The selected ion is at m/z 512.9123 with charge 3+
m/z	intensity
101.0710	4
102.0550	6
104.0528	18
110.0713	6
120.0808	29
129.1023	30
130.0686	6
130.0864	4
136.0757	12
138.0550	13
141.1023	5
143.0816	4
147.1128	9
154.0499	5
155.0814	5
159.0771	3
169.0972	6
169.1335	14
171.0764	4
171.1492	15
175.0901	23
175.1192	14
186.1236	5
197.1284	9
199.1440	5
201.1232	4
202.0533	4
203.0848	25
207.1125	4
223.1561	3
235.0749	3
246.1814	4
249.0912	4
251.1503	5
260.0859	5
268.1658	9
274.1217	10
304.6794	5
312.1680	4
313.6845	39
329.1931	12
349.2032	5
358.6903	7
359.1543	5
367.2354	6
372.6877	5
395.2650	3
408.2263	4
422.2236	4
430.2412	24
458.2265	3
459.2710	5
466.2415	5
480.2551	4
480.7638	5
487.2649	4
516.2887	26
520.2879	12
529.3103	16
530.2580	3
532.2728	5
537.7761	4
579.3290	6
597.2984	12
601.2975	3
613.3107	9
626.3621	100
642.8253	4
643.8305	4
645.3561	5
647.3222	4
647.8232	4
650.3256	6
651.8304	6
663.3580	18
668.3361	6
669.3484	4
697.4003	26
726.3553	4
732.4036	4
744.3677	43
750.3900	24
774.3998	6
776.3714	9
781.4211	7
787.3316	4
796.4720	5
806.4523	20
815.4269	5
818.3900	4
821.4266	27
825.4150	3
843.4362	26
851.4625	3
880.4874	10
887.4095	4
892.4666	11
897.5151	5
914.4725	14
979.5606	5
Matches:
- SM(ox)EVDGKEIEIDR (confidence 0.90)
Modified residues: oxidation on M2; Theoretical neutral mass: 1535.7137 Da; Explained intensity: 7%; Bonds covered: 6 of 12; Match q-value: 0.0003; Precursor neutral mass: 1535.715 Da; Order not fixed by the main ion series: S1-M2, E3-V4, D5-K7, E10-D12
Fragment ions:
102.06 → immonium E
104.05 → immonium M
171.08 → b2-64
175.12 → y1
235.07 → b2
532.27 → y4
537.78 → y9(2+)
642.83 → y11-18(2+)
645.36 → y5
651.83 → y11(2+)
774.40 → y6
Probably co-isolated: MAASFGGGIGR, 2+, precursor 512.26. Ions: b2 203.08, b3 274.12, y5 459.27, y6 516.29, y7 663.36, y8 750.39, y9 821.43, y10 892.47

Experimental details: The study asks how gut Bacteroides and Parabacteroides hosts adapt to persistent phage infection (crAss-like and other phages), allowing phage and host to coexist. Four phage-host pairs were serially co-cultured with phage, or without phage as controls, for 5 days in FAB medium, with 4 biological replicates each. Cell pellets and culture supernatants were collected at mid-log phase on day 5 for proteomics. Protease: trypsin. Measured on Orbitrap Exploris 480 (HCD).